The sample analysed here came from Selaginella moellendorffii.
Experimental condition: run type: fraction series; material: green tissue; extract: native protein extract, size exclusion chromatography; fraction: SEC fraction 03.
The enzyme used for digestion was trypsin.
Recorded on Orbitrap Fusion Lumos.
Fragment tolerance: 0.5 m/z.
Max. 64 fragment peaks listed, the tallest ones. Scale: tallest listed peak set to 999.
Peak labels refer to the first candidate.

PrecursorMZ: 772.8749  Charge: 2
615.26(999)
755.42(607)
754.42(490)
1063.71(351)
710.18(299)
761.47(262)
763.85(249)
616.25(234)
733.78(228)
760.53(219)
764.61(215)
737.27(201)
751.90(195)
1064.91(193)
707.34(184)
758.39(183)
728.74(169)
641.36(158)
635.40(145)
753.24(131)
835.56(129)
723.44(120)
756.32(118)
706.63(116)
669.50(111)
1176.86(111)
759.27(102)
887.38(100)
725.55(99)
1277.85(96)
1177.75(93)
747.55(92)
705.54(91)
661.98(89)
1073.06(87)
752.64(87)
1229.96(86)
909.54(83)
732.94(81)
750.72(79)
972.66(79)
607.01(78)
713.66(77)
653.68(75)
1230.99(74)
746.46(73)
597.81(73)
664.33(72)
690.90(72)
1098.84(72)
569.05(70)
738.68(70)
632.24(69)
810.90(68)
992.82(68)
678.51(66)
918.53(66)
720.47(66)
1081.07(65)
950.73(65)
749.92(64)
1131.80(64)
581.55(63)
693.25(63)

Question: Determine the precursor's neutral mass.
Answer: Take the m/z, subtract 1.00728, multiply what remains by 2, and you get 1543.735 Da.

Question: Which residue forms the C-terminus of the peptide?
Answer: K, that is, lysine.

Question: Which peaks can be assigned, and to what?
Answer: 635.40 [y6], 706.63 [y7], 835.56 [y8], 1063.71 [y10], 1064.91 [y10 isotope], 1176.86 [y11], 1177.75 [y11 isotope], 1277.85 [y12]

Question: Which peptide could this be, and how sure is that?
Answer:
#1 APVTIDLEADDSGNK 0.99

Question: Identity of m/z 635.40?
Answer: The peak at m/z 635.40 is the ion y6, which here means the last 6 residues (DDSGNK), charge 1+.

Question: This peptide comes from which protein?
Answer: dynamin GTPase (SELMODRAFT_171046, D8RFP1), residues 69 to 83 (not unique: other genes encoding it, 1).

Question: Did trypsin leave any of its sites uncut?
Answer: No missed sites.

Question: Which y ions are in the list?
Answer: y6, y7, y8, y10, y11 and y12.